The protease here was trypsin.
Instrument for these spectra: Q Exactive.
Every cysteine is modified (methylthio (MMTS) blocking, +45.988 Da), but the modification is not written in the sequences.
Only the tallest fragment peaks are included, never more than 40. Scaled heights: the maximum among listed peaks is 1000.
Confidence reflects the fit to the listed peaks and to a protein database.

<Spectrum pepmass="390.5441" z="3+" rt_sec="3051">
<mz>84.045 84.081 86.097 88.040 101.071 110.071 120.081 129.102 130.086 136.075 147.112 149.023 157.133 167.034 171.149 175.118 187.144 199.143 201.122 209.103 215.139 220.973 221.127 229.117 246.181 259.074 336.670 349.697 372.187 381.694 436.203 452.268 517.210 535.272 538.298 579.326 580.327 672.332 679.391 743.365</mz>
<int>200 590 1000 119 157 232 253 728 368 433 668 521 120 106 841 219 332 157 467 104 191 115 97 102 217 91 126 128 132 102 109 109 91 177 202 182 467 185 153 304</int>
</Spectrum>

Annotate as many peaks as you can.
y1	147.112
y4	436.203
y5	535.272
y6	672.332
y6++	336.670
y7	743.365
y7++	372.187
b2	199.143
y1-H2O	129.102
y1-NH3	130.086
a2	171.149
imm. K-NH3	84.081
imm. L/I	86.097
imm. D	88.040
imm. H	110.071

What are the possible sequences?
VVDIAHVDSSK
Match confidence: 0.99

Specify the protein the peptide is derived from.
Protein farnesyltransferase subunit beta (RAM1, P22007), residues 30 to 40.

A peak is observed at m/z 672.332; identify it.
Peak m/z 672.332 -> y6: the last 6 residues (HVDSSK), charge 1+.

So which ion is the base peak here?
The ion observed at m/z 86.097 is imm. L/I. It represents the immonium ion of leucine or isoleucine.

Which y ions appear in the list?
y1, y4, y5, y6 and y7.